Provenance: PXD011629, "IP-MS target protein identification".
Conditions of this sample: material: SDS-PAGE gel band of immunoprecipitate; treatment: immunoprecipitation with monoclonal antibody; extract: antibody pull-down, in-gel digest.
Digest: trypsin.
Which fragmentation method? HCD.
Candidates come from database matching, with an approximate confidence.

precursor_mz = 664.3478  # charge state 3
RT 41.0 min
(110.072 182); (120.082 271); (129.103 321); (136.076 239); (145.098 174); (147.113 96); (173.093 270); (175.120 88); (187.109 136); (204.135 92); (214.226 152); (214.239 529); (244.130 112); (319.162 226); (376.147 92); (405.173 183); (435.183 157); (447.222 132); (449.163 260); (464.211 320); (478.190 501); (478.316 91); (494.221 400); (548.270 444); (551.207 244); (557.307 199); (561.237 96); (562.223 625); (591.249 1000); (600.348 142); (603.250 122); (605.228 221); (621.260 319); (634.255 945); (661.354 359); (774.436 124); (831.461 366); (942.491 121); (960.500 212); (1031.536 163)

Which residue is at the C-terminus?
Lysine, i.e. K.

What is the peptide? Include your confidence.
KVIHM(+15.99)FSTAEGLLTQGDK, near certain

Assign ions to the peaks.
y1+ 147.113, y3+ 319.162, y4+ 447.222, y5+ 548.270, y6+ 661.354, y7+ 774.436, y8+ 831.461, b4+ 478.316, b8+ 960.500, b9+ 1031.536, y1-H2O+ 129.103, y2-H2O+ 244.130, b8-H2O+ 942.491, immonium H 110.072, immonium F 120.082